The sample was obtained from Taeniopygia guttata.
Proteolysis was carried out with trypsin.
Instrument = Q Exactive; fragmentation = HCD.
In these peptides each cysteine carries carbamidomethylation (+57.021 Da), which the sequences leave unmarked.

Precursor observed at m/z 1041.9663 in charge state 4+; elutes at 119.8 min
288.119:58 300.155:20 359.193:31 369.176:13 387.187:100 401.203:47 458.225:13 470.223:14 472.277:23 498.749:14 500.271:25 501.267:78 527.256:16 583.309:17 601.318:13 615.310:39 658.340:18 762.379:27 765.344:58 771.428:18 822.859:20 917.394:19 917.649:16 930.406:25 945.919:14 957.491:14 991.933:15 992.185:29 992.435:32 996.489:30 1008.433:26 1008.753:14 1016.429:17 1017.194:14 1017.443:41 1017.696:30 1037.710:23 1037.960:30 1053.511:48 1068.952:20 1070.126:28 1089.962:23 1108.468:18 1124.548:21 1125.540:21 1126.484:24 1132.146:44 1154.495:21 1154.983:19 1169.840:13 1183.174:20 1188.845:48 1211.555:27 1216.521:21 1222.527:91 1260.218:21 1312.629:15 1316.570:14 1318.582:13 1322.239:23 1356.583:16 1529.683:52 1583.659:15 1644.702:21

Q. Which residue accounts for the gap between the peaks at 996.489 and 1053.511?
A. The spacing comes out at 57.022. That corresponds to glycine (G), residue mass 57.021.

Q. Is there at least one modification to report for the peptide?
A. Yes - deamidation on N25.

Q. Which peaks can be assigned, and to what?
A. [(501.267, "y4"), (615.310, "y5"), (762.379, "y6"), (996.489, "y8"), (498.749, "y8(2+)"), (1053.511, "y9"), (527.256, "y9(2+)"), (1124.548, "y10"), (1312.629, "y12"), (1529.683, "y14"), (765.344, "y14(2+)"), (1644.702, "y15"), (822.859, "y15(2+)"), (930.406, "y17(2+)"), (1016.429, "y19(2+)"), (1089.962, "y20(2+)"), (1070.126, "y29(3+)"), (1108.468, "y30(3+)"), (1132.146, "y31(3+)"), (1169.840, "y32(3+)"), (1188.845, "y33(3+)"), (1222.527, "y34(3+)"), (1260.218, "y35(3+)"), (1322.239, "y37(3+)"), (991.933, "y37(4+)"), (1017.194, "y38(4+)"), (387.187, "b4"), (500.271, "b5"), (601.318, "b6"), (658.340, "b7"), (771.428, "b8"), (957.491, "b10"), (1318.582, "b25(2+)"), (369.176, "b4-H2O"), (583.309, "b6-H2O"), (1125.540, "b12-H2O"), (359.193, "a4"), (472.277, "a5"), (1037.710, "p-NH3(4+)"), (288.119, "int(TGE)"), (300.155, "int(GEI)"), (401.203, "int(TGEI)"), (992.185, "y37(4+) iso1"), (992.435, "y37(4+) iso2"), (1017.443, "y38(4+) iso1"), (1017.696, "y38(4+) iso2"), (1037.960, "p-NH3(4+) iso1")]

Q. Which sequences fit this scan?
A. VTGEITGLADGEHGFHVHEFGDNTN[Deamidated]GCTSAGPHFNPEQK (0.98)